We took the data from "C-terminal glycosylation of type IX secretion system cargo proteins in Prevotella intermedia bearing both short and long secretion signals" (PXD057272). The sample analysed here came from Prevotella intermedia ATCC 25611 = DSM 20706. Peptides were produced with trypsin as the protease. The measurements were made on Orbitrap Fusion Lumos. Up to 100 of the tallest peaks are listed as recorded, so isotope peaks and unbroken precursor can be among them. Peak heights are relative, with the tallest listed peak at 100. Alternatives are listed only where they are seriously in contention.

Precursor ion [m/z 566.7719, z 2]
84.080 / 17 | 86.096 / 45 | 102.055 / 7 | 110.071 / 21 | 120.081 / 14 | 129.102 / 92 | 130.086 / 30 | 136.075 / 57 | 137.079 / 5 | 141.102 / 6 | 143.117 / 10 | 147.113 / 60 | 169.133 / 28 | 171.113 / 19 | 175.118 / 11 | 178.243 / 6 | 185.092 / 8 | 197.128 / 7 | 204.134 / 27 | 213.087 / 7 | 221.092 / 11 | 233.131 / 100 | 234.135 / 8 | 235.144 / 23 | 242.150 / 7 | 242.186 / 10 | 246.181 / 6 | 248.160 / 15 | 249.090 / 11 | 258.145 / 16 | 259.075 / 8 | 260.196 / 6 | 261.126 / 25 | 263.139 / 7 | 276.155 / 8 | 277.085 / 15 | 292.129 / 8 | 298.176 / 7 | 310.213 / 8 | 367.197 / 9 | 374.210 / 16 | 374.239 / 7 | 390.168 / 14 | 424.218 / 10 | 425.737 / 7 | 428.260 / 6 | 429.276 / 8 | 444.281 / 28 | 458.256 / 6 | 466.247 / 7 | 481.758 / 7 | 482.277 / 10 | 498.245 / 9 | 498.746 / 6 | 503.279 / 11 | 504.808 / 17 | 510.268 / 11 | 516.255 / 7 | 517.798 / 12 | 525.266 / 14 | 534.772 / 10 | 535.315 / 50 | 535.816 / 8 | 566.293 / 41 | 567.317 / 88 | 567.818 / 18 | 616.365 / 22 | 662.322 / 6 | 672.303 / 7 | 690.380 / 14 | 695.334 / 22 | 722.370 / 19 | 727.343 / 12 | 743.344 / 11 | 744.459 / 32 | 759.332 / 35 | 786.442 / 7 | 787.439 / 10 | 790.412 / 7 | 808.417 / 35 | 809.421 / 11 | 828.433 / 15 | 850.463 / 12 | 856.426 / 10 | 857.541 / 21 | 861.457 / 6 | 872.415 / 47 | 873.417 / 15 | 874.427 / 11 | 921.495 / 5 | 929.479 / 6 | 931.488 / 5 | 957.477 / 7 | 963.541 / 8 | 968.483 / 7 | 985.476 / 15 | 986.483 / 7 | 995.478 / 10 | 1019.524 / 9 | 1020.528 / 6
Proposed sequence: M(+15.99)ILSM(+15.99)TGYGK [confident]
Mods: oxidation on M1 and oxidation on M5
Monoisotopic mass: 1131.5304 Da
Mass error: -1.0 ppm
Intensity explained: 44%
Bonds covered: 8 of 9
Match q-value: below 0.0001
Observed mass: 1131.529 Da
Annotated peaks:
- imm. K-NH3, 84.08
- imm. L/I, 86.10
- y1-H2O, 129.10
- y1-NH3, 130.09
- imm. Y, 136.08
- imm. Y isotope, 137.08
- y1, 147.11
- b2-CH4SO, 197.13
- y2, 204.13
- a2, 233.13
- a2 isotope, 234.14
- b2, 261.13
- y5++, 263.14
- b3-CH4SO, 310.21
- y3, 367.20
- b3, 374.21
- y4, 424.22
- y5, 525.27
- parent-CH4SO++, 534.77
- y6, 672.30
- y7-CH4SO, 695.33
- y7, 759.33
- y8-CH4SO, 808.42
- y8-CH4SO isotope, 809.42
- y8, 872.42
- y8 isotope, 873.42
- y8 2nd isotope, 874.43
- y9-NH3, 968.48
Further peaks fit a co-eluting peptide: VALKYDPVTK, charge 2, m/z 567.33; its peaks: b2 171.11, y2 248.16, y4 444.28, b6 690.38, y6 722.37, b7 787.44, y7 850.46